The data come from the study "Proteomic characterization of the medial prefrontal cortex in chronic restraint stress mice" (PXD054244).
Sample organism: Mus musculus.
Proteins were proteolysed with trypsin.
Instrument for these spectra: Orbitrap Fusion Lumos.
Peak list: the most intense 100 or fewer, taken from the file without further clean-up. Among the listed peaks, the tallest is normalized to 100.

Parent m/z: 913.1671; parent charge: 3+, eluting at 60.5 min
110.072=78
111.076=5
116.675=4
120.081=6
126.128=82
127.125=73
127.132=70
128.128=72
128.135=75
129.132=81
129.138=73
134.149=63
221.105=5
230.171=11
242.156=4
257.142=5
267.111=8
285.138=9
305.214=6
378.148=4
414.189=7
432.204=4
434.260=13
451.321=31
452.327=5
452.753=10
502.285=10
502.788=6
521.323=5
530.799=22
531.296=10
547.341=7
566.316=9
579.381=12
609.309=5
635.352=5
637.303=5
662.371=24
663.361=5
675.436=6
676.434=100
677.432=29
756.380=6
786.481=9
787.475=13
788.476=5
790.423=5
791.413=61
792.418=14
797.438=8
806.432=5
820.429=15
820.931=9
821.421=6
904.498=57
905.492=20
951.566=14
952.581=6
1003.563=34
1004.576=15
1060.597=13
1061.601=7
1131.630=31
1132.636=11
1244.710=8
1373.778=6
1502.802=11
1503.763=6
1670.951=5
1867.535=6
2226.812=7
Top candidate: [+304.2071]-ELDELVGAIEEHFFQPQK[+304.2071], 99%
Modified residues: a TMTpro tag on the N-terminus and a TMTpro tag on K18 | Molecular formula: C113[13C]14H195N25[15N]4O37 | Theoretical neutral mass: 2736.4620 Da | Bonds covered: 16 of 17 | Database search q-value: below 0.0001 | Source protein: Phosphopentomutase (Pgm2, Q7TSV4)
Fragment assignments: y3 at 676.434, reporter ion at 126.128, reporter ion at 129.132, imm(H) at 110.072, reporter ion at 128.135, reporter ion at 127.125, reporter ion at 129.138, reporter ion at 128.128, reporter ion at 127.132, reporter ion at 134.149, b4 at 791.413, b5 at 904.498, b6 at 1003.563, b8 at 1131.630, y1 at 451.321, y3 isotope at 677.432, b3 at 662.371, b12²⁺ at 820.429, b4 isotope at 792.418, y5 at 951.566, b7 at 1060.597, b1 at 434.260, y4-NH3 at 787.475, y2 at 579.381, b8 isotope at 1132.636, b11 at 1502.802, int. HF at 285.138, b12²⁺ isotope at 820.931, y4-H2O at 786.481, b9 at 1244.710, int. EH at 267.111, b7 isotope at 1061.601, b2 at 547.341, cleaved tag at 305.214, imm(F) at 120.081, b10 at 1373.778, y1 isotope at 452.327, y4-NH3 isotope at 788.476, imm(H) isotope at 111.076, int. HF-CO at 257.142, int. HFF at 432.204